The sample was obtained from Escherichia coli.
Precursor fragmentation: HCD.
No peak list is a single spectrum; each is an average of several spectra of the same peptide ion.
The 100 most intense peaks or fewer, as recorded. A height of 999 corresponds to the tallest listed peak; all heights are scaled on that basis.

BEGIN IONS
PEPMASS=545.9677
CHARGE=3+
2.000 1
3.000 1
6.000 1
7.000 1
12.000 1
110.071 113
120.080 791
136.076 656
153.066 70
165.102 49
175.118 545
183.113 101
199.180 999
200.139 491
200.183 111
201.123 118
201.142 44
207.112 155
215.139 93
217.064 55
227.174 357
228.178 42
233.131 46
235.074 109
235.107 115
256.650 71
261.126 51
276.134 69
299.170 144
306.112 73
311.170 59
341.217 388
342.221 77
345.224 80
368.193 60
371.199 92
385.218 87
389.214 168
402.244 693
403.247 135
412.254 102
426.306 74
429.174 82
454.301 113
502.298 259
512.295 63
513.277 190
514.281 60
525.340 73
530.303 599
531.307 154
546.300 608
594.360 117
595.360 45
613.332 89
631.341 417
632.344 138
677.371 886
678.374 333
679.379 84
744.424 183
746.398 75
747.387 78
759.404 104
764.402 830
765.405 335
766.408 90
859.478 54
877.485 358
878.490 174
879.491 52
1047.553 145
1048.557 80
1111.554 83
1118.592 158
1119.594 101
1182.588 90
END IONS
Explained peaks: a_2+ at 199.180; y_6+ at 677.371; y_7+ at 764.402; imm(F) at 120.080; y_4+ at 402.244; y_5+ at 530.303; y_1+ at 175.118; b_3+ at 341.217; y_8+ at 877.485; b_2+ at 227.174; y_7+ isotope at 765.405; y_6+ isotope at 678.374; y_5-NH3+ at 513.277; y_8+ isotope at 878.490; y_11-CH4SO+ at 1118.592; int(SF-CO) at 207.112; y_5+ isotope at 531.307; y_10-CH4SO+ at 1047.553; int(NIA) at 299.170; y_4+ isotope at 403.247; int(LS) at 201.123; b_6-H2O+ at 594.360; int(SF) at 235.107; b_4+ at 454.301; a_2+ isotope at 200.183; int(SM[+15.9949]) at 235.074; b_7+ at 759.404; int(INIA) at 412.254; int(LS-H2O) at 183.113; y_11-CH4SO+ isotope at 1119.594; y_7+ 2nd isotope at 766.408; y_11+ at 1182.588; y_4-NH3+ at 385.218; y_6+ 2nd isotope at 679.379; y_10+ at 1111.554; y_10-CH4SO+ isotope at 1048.557; y_3+ at 345.224; b_3+ isotope at 342.221; y_7-H2O+ at 746.398; a_4+ at 426.306; int(ASM[+15.9949]) at 306.112; b_5+ at 525.340; int(FQ) at 276.134; y_5-NH3+ isotope at 514.281; int(SM[+15.9949]-H2O) at 217.064; y_8-H2O+ at 859.478; y_8+ 2nd isotope at 879.491; int(M[+15.9949]L) at 261.126; int(M[+15.9949]L-CO) at 233.131; b_6-H2O+ isotope at 595.360; b_2+ isotope at 228.178
Sequence: IINIASM[+15.9949]LSFQGGIR
Conf.: 99%
Other contenders: none
Share of listed intensity explained: 74% | Bond coverage: 11 of 14 | Protein: 2-dehydro-3-deoxy-D-gluconate 5-dehydrogenase (kduD, P37769) | Protein positions: 140-154 | Taxon: Escherichia coli | Order not shown by the fragments: S6-M7, G13-I14